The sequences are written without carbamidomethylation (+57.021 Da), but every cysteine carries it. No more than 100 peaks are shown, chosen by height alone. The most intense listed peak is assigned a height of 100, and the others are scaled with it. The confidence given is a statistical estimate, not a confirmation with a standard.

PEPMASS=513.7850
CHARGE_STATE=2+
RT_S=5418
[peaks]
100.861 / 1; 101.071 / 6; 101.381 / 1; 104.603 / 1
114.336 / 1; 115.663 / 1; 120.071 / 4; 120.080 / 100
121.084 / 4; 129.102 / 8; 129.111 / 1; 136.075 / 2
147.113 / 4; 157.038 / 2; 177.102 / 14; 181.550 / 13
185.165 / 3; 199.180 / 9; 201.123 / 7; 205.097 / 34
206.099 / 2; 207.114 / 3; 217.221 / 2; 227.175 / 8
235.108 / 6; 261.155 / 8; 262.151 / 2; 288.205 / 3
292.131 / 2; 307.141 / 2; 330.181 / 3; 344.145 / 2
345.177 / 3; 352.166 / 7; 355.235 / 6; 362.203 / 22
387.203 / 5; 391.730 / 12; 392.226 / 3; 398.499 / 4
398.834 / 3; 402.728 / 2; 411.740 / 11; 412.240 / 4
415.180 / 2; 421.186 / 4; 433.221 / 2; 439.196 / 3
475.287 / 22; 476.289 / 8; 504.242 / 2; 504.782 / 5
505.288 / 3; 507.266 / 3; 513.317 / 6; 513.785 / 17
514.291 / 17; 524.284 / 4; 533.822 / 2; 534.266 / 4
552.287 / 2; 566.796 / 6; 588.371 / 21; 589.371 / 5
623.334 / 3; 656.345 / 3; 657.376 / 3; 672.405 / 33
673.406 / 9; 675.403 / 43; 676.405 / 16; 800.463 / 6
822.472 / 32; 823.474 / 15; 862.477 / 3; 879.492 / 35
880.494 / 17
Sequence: FGFSLITNK
Reliability: 99%
Modified residues: none
Theoretical neutral mass: 1025.5546 Da
Precursor mass error: +0.8 ppm
Intensity explained: 76%
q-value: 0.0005
Species: Mus musculus
Neutral mass: 1025.555 Da
Termini: one end was not made by the enzyme
Residues whose order the peaks leave open: none
Peak labels: y_1 at 147.113 | y_2 at 261.155 | y_3 at 362.203 | y_4 at 475.287 | y_5 at 588.371 | y_6 at 675.403 | y_7 at 822.472 | y_7++ at 411.740 | y_8 at 879.492 | b_2 at 205.097 | b_3 at 352.166 | b_4 at 439.196 | b_5 at 552.287 | y_1-H2O at 129.102 | y_3-NH3 at 345.177 | b_4-H2O at 421.186 | b_5-H2O at 534.266 | a_2 at 177.102 | a_5 at 524.284 | precursor-H2O++ at 504.782 | precursor++ at 513.785 | int. LI-CO at 199.180 | int. SL at 201.123 | int. FS-CO at 207.114 | int. LI at 227.175 | int. FS at 235.108 | int. GFS at 292.131 | imm. F at 120.080 | imm. F isotope at 121.084 | b_2 isotope at 206.099 | y_7++ isotope at 412.240 | y_4 isotope at 476.289 | precursor-H2O++ isotope at 505.288 | precursor++ isotope at 514.291 | y_5 isotope at 589.371 | y_6 isotope at 676.405 | y_7 isotope at 823.474 | y_8 isotope at 880.494

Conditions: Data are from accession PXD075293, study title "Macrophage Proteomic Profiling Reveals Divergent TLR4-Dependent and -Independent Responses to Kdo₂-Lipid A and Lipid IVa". The sample was obtained from Mus musculus. Experimental condition: strain: immortalized bone-marrow-derived macrophages (iBMDM); material: cells; genotype: wild type; treatment: Pam3CSK4 priming then transfected Kdo2-lipid A (double stimulation); time: 6 h priming then 24 h transfection. Proteolysis was carried out with trypsin. Instrument = LTQ Orbitrap Elite; fragmentation = HCD.